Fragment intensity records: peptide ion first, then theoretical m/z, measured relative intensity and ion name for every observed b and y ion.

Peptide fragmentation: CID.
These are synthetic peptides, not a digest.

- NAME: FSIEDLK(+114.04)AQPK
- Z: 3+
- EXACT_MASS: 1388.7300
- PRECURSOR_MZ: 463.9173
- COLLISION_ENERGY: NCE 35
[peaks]
235.11  170 "b2"
244.17  200 "y2"
343.20  230 "y5++"
372.22  70 "y3"
399.75  410 "y6++"
443.26  480 "y4"
457.26  70 "y7++"
477.23  40 "b4"
521.78  120 "y8++"
573.79  90 "b9++"
578.32  1000 "y9++"
592.26  130 "b5"
621.84  520 "y10++"
685.40  50 "y5"
705.35  70 "b6"
798.48  10 "y6"
913.51  30 "y7"

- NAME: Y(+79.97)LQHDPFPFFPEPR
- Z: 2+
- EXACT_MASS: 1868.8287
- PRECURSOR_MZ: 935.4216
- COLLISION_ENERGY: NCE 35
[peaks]
272.17  70 "y2"
357.12  40 "b2"
401.21  10 "y3"
485.18  30 "b3"
498.27  230 "y4"
622.24  130 "b4"
645.34  200 "y5"
693.34  90 "y11++"
737.27  860 "b5"
757.36  10 "y12++"
792.40  20 "y6"
813.91  10 "y13++"
834.32  30 "b6"
889.46  540 "y7"
981.39  340 "b7"
1036.53  30 "y8"
1078.44  20 "b8"
1133.58  1000 "y9"
1225.51  150 "b9"
1248.60  160 "y10"
1372.58  260 "b10"
1385.66  80 "y11"
1598.67  180 "b12"
1695.72  10 "b13"

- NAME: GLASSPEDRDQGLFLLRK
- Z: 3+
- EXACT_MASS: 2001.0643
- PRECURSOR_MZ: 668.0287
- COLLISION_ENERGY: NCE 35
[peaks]
242.15  30 "b3"
329.18  20 "b4"
338.73  10 "y5++"
416.30  50 "y3"
423.78  10 "y7++"
487.81  80 "y8++"
514.74  10 "b10++"
529.38  80 "y4"
545.32  30 "y9++"
607.28  50 "b12++"
623.37  110 "y10++"
642.31  10 "b7"
676.45  90 "y5"
680.89  50 "y11++"
737.35  20 "b14++"
745.41  80 "y12++"
757.34  20 "b8"
789.53  30 "y6"
793.94  1000 "y13++"
837.45  460 "y14++"
846.56  40 "y7"
880.97  670 "y15++"
913.44  10 "b9"
916.49  770 "y16++"
928.49  60 "b17++"
974.61  20 "y8"
1028.46  60 "b10"

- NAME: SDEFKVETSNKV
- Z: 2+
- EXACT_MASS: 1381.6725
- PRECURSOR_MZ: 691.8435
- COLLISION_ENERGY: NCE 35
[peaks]
203.07  20 "b2"
246.18  30 "y2"
332.11  120 "b3"
360.22  20 "y3"
447.26  30 "y4"
468.72  10 "b8++"
479.18  90 "b4"
512.24  10 "b9++"
526.29  170 "y9++"
548.30  160 "y5"
569.26  50 "b10++"
590.81  180 "y10++"
607.27  70 "b5"
633.30  1000 "b11++"
648.33  60 "y11++"
677.35  170 "y6"
706.34  110 "b6"
776.41  160 "y7"
835.38  190 "b7"
904.51  90 "y8"
936.43  70 "b8"
1023.46  40 "b9"
1051.58  80 "y9"
1137.51  100 "b10"

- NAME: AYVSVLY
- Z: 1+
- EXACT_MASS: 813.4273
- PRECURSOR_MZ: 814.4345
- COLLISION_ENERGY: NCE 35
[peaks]
235.11  20 "b2"
295.17  20 "y2"
334.18  40 "b3"
394.23  10 "y3"
421.21  60 "b4"
481.27  60 "y4"
520.28  480 "b5"
580.33  60 "y5"
633.36  1000 "b6"

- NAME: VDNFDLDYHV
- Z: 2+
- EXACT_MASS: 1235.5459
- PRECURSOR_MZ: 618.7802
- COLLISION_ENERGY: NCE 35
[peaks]
215.10  110 "b2"
255.15  40 "y2"
329.15  60 "b3"
418.21  140 "y3"
454.71  30 "y7++"
476.21  100 "b4"
511.73  200 "y8++"
533.24  290 "y4"
560.24  1000 "b9++"
569.25  90 "y9++"
591.24  150 "b5"
646.32  210 "y5"
704.33  60 "b6"
761.35  470 "y6"
819.35  90 "b7"
908.41  160 "y7"
982.42  20 "b8"
1022.46  340 "y8"
1119.47  20 "b9"
1137.48  60 "y9"

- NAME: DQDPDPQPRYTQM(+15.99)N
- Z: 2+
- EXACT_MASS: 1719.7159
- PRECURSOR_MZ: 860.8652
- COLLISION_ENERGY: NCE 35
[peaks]
280.10  30 "y2"
359.12  110 "b3"
408.15  20 "y3"
509.20  30 "y4"
571.20  130 "b5"
575.77  160 "y9++"
633.28  10 "y10++"
672.27  20 "y5"
681.81  1000 "y11++"
721.32  20 "b12++"
739.32  220 "y12++"
794.84  340 "b13++"
796.31  240 "b7"
803.35  20 "y13++"
828.37  80 "y6"
893.36  10 "b8"
925.42  450 "y7"
1049.46  50 "b9"
1053.48  10 "y8"
1150.53  500 "y9"
1212.53  70 "b10"
1265.56  20 "y10"
1313.58  70 "b11"
1362.61  70 "y11"
1441.63  90 "b12"
1477.64  20 "y12"

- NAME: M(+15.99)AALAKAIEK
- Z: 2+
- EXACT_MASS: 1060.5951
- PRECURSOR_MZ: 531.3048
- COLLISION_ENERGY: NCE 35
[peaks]
219.08  786 "b2"
276.16  143 "y2"
290.12  571 "b3"
389.24  143 "y3"
403.20  214 "b4"
422.27  571 "y8++"
458.25  428 "b9++"
460.28  428 "y4"
474.24  286 "b5"
588.37  357 "y5"
602.33  143 "b6"
659.41  929 "y6"
673.37  143 "b7"
772.49  1000 "y7"
786.45  500 "b8"
843.53  714 "y8"
914.57  214 "y9"
915.50  428 "b9"

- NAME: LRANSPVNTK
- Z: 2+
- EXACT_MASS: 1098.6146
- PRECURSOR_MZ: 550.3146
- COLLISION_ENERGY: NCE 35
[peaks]
248.16  90 "y2"
270.19  40 "b2"
320.18  30 "b6++"
323.18  20 "y6++"
341.23  20 "b3"
362.20  220 "y3"
426.74  30 "b8++"
455.27  90 "b4"
461.27  20 "y4"
477.26  140 "b9++"
493.77  40 "y9++"
542.30  1000 "b5"
558.32  70 "y5"
639.36  20 "b6"
645.36  50 "y6"
738.43  510 "b7"
759.40  40 "y7"
830.44  120 "y8"
852.47  270 "b8"
953.52  170 "b9"

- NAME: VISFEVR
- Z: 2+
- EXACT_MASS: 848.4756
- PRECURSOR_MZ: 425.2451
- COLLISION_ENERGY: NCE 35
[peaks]
213.16  280 "b2"
274.19  20 "y2"
300.19  30 "b3"
403.23  20 "y3"
550.30  50 "y4"
637.33  1000 "y5"
750.41  10 "y6"

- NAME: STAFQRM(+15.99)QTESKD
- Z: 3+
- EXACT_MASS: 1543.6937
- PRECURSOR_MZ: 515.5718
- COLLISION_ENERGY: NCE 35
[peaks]
189.09  50 "b2"
260.12  10 "b3"
346.18  10 "b6++"
349.17  20 "y3"
407.19  30 "b4"
419.70  30 "b7++"
478.21  30 "y4"
483.73  80 "b8++"
505.73  90 "y8++"
534.25  20 "b9++"
535.25  10 "b5"
569.76  150 "y9++"
579.26  40 "y5"
643.30  390 "y10++"
678.81  1000 "y11++"
706.34  20 "b12++"
707.32  20 "y6"
729.34  10 "y12++"